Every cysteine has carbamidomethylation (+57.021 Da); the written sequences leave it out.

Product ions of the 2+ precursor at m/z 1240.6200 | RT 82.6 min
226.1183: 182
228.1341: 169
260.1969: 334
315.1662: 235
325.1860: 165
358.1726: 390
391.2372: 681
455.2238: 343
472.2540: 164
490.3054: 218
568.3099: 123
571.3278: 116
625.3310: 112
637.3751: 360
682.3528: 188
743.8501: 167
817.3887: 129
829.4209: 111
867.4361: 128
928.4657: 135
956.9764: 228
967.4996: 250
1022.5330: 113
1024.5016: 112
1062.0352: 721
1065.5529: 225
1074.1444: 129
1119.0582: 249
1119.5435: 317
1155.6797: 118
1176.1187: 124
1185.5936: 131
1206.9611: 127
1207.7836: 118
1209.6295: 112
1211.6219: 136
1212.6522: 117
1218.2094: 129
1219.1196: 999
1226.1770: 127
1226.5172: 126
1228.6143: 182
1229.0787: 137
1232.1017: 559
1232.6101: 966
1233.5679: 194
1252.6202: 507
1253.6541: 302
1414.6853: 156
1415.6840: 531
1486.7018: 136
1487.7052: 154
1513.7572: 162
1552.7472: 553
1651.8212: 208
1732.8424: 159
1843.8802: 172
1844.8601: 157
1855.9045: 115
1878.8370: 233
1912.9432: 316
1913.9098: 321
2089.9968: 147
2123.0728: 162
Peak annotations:
y2 +LK 260.1969
y3 +M 391.2372
y4 +V 490.3054
y5 +F 637.3751
y8 +TND 967.4996
y11 +GEV 1252.6202
y12 +Y 1415.6840
y13 +H 1552.7472
y14 +V 1651.8212
y16 +GF 1855.9045
y16²⁺ 928.4657
y17 +G 1912.9432
y17²⁺ 956.9764
y19 +PL 2123.0728
y19²⁺ 1062.0352
y20²⁺ +N 1119.0582
b3 +[Carbamyl]-SIN 358.1726
b4 +P 455.2238
b5 +L 568.3099
b6 +G 625.3310
b7 +G 682.3528
b8 +F 829.4209
b10 +VH 1065.5529
b11 +Y 1228.6143
b13 +GE 1414.6853
b14 +V 1513.7572
b17 +TND 1843.8802
b19 +FV 2089.9968
b2-H2O 226.1183
p-NH3²⁺ 1232.1017
IN internal 228.1341
VTN internal 315.1662
INP internal 325.1860
PLGGF internal 472.2540
PLGGFV internal 571.3278
p-NH3²⁺ 13C 1232.6101
Matches:
  [Carbamyl]-SINPLGGFVHYGEVTNDFVMLK (99%)
Chemical formula: C113H170N28O33S; Calculated mass: 2479.2206 Da; Intensity explained: 67%; Neutral mass: 2479.225 Da; Order taken from the database: S1-I2, G12-E13, T15-D17, L21-K22

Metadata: This one is from Homo sapiens. Experimental condition: material: cell lysate tryptic digest; method: 1D RP UHPLC-MS/MS, 90 min gradient. Digestion: trypsin. Tandem mass spectra were obtained by HCD.